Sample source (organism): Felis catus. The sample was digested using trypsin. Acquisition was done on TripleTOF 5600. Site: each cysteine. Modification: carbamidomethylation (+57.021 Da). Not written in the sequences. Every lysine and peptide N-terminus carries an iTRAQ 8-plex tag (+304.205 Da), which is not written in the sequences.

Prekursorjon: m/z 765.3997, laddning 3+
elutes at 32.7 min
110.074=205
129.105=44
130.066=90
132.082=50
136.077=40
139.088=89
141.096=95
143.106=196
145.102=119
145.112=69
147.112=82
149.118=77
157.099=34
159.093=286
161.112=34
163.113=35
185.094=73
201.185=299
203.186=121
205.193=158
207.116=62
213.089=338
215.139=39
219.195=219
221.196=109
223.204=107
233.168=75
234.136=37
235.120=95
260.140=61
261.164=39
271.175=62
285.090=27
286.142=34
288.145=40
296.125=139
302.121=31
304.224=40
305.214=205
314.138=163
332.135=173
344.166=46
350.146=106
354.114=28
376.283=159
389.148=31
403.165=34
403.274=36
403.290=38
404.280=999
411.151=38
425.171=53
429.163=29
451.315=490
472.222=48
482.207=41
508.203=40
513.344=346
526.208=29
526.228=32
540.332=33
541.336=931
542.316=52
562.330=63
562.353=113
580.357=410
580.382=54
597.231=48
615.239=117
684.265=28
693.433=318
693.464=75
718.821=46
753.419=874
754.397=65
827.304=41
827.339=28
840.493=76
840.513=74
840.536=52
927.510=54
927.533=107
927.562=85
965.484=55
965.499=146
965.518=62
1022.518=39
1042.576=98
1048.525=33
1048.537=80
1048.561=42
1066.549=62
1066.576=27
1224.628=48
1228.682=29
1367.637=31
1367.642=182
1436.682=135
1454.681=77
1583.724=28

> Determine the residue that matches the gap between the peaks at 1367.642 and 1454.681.
The interval measures 87.039 and matches serine (S), residue mass 87.032.

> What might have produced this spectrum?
{"VHPDPDTWDSFLEK": 0.99}

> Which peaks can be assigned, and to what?
b1+ = 404.280, b2+ = 541.336, b4+ = 753.419, y1+ = 451.315, y2+ = 580.357, a2+ = 513.344, y3+ = 693.433, W immonium = 159.093, cleaved tag = 305.214, H immonium = 110.074, b9+ = 1367.642, a1+ = 376.283, b6+ = 965.499, b10-H2O+ = 1436.682, internal-PDTWD = 615.239, y2-H2O+ = 562.353, y5+ = 927.533, internal-HPD = 350.146, y6+ = 1042.576, internal-HP = 235.120, b7-H2O+ = 1048.537, b10+ = 1454.681, y4+ = 840.513, b2++ = 271.175, b7+ = 1066.549, internal-WDS = 389.148, internal-DPDT = 429.163, b11-H2O+ = 1583.724

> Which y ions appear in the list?
y1, y2, y3, y4, y5 and y6.

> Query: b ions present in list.
b1, b2, b4, b6, b7, b9 and b10.

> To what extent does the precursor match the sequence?
With a calculated m/z of 765.4020, the error comes to -2.9 ppm.